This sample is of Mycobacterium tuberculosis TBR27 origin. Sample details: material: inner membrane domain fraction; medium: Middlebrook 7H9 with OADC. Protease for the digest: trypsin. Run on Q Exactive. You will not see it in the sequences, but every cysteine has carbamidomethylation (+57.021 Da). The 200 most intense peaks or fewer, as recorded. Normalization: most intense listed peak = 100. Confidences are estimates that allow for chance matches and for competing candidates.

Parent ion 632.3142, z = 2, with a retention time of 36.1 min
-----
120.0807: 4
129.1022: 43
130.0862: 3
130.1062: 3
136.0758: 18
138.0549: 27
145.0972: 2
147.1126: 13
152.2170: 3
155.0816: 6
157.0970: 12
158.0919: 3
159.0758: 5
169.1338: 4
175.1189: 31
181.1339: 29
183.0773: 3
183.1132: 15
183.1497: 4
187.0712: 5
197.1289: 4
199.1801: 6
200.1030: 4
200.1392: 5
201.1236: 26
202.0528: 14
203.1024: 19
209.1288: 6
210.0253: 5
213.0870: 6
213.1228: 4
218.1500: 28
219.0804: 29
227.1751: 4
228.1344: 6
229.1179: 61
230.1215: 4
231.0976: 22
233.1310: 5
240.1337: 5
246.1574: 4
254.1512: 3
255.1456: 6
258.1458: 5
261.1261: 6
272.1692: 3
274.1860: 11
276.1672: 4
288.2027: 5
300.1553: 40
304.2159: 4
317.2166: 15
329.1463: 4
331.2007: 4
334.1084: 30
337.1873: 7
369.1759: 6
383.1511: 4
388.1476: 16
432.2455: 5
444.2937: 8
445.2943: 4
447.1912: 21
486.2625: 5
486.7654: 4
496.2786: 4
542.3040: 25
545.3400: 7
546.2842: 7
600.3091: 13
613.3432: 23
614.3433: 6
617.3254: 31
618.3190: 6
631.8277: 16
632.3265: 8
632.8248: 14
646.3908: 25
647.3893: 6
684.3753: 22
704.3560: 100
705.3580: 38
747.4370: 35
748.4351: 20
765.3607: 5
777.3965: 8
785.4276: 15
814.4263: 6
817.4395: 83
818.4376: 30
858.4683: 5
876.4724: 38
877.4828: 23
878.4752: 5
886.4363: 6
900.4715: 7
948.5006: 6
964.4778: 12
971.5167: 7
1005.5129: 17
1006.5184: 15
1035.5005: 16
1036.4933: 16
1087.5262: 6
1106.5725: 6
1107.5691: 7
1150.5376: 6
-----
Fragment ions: 147.1126: y_1 +K; 218.1500: y_2 +A; 317.2166: y_3 +V; 432.2455: y_4 +D; 546.2842: y_5 +N; 617.3254: y_6 +A; 704.3560: y_7 +S; 817.4395: y_8 +L; 964.4778: y_9 +M(+15.99); 1035.5005: y_10 +A; 1150.5376: y_11 +D; 229.1179: b_2 +ID; 300.1553: b_3 +A; 447.1912: b_4 +M(+15.99); 129.1022: y_1-H2O; 130.0862: y_1-NH3; 200.1392: y_2-H2O; 900.4715: y_9-CH4SO; 971.5167: y_10-CH4SO; 496.2786: b_5-CH4SO; 201.1236: a_2; 600.3091: p-CH4SO++; 329.1463: internal NDV; 334.1084: internal DAM(+15.99); 388.1476: internal SAND; 130.1062: y_1-H2O M+1; 230.1215: b_2 M+1; 618.3190: y_6 M+1; 705.3580: y_7 M+1; 818.4376: y_8 M+1; 1036.4933: y_10 M+1
Sequence: IDAM(+15.99)LSANDVAK (0.99)
Mass error: -3.0 ppm
Residues whose order the peaks leave open: none
Probably mixed in: GVTEETTTGVLR (2+), giving 157.0970: b_2; 175.1189: y_1; 258.1458: b_3; 288.2027: y_2; 444.2937: y_4; 545.3400: y_5; 646.3908: y_6; 747.4370: y_7; 876.4724: y_8; 1005.5129: y_9; 1106.5725: y_10